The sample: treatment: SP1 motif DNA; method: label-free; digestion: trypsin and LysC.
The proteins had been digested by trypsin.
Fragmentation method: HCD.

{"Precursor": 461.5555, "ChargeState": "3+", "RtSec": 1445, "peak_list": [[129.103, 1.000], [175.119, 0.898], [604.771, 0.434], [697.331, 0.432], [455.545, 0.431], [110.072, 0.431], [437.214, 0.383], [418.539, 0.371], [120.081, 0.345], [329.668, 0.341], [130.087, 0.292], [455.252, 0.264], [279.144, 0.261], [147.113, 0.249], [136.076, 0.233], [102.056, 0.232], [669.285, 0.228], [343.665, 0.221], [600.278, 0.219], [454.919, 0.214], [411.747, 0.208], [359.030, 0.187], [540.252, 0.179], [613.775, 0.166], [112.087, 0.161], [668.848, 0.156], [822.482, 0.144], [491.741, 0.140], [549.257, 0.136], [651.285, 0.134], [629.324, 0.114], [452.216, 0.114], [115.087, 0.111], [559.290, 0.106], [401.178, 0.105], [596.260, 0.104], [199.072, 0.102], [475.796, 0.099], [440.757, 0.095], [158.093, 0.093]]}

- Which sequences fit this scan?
  ERDREPYFDR (confidence 99%)

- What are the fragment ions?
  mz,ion
102.056,a1+
112.087,imm. R-NH3
120.081,imm. F
136.076,imm. Y
158.093,y1-NH3+
175.119,y1+
279.144,b4++
343.665,b5++
401.178,b3+
418.539,y9+++
437.214,y3+
491.741,y7++
540.252,b4-NH3+
549.257,y8++
596.260,b9-NH3++
600.278,y4+
604.771,b9++
697.331,y5+